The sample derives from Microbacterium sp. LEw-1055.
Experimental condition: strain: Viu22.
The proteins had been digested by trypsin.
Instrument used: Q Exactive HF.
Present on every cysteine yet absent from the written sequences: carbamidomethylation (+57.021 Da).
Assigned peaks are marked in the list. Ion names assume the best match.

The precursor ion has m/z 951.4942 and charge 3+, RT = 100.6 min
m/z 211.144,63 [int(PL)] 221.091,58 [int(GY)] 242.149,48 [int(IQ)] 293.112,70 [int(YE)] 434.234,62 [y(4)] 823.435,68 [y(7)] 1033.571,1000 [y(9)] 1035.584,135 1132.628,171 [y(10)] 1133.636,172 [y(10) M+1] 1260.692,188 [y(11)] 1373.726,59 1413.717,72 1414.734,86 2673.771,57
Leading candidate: SSAGTKPATVETGYEIQVPLFLETGTR (low)